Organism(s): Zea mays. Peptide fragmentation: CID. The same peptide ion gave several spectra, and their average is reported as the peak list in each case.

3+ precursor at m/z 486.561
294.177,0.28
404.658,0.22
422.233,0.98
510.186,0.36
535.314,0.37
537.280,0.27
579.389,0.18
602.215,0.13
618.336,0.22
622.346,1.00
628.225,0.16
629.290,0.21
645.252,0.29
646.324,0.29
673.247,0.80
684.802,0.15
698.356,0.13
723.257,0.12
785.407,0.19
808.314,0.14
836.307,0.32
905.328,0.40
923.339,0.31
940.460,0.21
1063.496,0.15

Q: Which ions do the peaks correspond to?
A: 294.177 -> y2, 422.233 -> y4, 535.314 -> y5, 622.346 -> y6, 785.407 -> y7, 1063.496 -> y9, 629.290 -> y11(2+), 510.186 -> b5, 673.247 -> b6, 836.307 -> b7, 923.339 -> b8, 684.802 -> y12-H2O(2+), 905.328 -> b8-H2O, 645.252 -> a6, 808.314 -> a7

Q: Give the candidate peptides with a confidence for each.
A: AEGHDYYSIGAFK
Conf.: 0.99
Close rivals: none close

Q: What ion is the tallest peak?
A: The ion y6 accounts for m/z 622.346: the last 6 residues (SIGAFK), charge 1+.

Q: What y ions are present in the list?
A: y2, y4, y5, y6, y7, y9 and y11.

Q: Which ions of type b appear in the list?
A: b5, b6, b7 and b8.